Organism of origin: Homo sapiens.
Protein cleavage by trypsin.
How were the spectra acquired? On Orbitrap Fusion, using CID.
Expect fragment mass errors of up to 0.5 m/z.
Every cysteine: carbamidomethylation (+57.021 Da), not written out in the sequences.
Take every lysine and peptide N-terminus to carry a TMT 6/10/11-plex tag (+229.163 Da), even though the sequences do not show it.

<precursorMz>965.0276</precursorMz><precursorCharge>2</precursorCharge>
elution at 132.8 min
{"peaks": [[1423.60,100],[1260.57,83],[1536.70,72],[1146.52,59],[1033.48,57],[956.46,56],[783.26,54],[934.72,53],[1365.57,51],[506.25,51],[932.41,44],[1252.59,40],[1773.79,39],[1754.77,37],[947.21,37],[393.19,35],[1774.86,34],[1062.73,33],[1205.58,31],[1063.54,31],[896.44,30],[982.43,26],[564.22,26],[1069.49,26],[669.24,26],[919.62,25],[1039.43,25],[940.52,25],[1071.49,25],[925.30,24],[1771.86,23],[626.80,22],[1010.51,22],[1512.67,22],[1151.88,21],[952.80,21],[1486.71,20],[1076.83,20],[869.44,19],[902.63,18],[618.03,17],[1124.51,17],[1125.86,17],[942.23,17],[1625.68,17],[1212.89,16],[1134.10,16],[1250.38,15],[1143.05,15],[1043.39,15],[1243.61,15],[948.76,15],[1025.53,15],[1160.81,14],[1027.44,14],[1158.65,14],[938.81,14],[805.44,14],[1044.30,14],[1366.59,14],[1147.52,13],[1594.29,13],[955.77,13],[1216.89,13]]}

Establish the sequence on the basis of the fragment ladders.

The precursor appears at m/z 965.0276 with charge 2+; its neutral mass is 1928.041 Da.

Stepping through the y ions from the C-terminus, beginning from water plus a proton (19.018):
y ion 564.22: +545.20 = an unresolved gap
y ion 805.44: +241.22 = possibly L/I + Q (order not shown)
y ion 1033.48: +228.04 = possibly D + L/I, or E + V, or M + P, or N + N (order not shown)
y ion 1146.52: +113.04 = L/I
y ion 1260.57: +114.05 = N
y ion 1423.60: +163.03 = Y
y ion 1536.70: +113.10 = L/I
From the last y ion to the intact peptide (MH+): 392.35 = Y with the terminal +229.16

Series: b; read from: N-terminus; start: a proton (1.007):
b1 393.19: +392.18 = Y with the terminal +229.16
b2 506.25: +113.06 = L/I
b3 669.24: +162.99 = Y
b4 783.26: +114.02 = N
b5 896.44: +113.18 = L/I
b6 1010.51: +114.07 = N
b7 1124.51: +114.00 = N
b8 1252.59: +128.08 = Q
b9 1365.57: +112.98 = L/I
b10 1512.67: +147.10 = F
b11 1625.68: +113.01 = L/I
b12 1754.77: +129.09 = E
Gap from the last b ion to MH+ - H2O: 156.27 = R

Assigned peptide YLYNLNNQIFIER, theoretical mass 1928.036 Da. Note that the steps do not separate L from I.

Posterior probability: 99%
Assigned peaks: b1 (393.19); b2 (506.25); y4 (564.22); b3 (669.24); b4 (783.26); y6 (805.44); b5 (896.44); parent-H2O^2+ (955.77); a6 (982.43); b6 (1010.51); y8 (1033.48); b7 (1124.51); y9 (1146.52); y9 isotope (1147.52); y10-NH3 (1243.61); b8 (1252.59); y10 (1260.57); b9 (1365.57); b9 isotope (1366.59); y11 (1423.60); b10 (1512.67); y12 (1536.70); b11 (1625.68); b12 (1754.77)